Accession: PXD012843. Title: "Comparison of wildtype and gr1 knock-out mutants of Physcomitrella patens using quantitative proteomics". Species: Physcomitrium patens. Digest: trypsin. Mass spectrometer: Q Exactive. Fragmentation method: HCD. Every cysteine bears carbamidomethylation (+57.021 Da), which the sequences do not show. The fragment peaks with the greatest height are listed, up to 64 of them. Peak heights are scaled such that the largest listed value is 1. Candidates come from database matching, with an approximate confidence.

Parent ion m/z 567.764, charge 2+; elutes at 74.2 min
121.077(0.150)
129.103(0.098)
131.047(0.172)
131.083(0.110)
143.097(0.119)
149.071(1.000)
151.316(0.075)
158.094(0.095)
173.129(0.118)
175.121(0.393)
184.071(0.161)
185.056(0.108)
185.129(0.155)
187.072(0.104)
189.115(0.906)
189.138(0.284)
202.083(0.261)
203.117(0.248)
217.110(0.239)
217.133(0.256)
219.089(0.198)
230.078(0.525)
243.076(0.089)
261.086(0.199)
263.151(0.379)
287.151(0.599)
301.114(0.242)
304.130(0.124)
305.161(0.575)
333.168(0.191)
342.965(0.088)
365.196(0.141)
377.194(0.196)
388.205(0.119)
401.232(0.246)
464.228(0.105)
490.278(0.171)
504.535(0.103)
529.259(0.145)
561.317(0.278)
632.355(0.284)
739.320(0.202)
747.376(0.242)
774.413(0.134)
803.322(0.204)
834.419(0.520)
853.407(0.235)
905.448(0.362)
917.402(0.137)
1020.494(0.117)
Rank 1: NDASDAAIAMR (confidence 0.99)
Formula: C44H75N15O18S | Calculated mass: 1133.5135 Da | Neutral mass: 1133.513 Da | Order not fixed by the main ion series: A9-M10
Fragment matches: 158.094 = y1-NH3 | 175.121 = y1 | 202.083 = a2 | 230.078 = b2 | 301.114 = b3 | 365.196 = y7-H2O^2 | 377.194 = y3 | 490.278 = y4 | 561.317 = y5 | 632.355 = y6 | 747.376 = y7 | 834.419 = y8 | 905.448 = y9 | 1020.494 = y10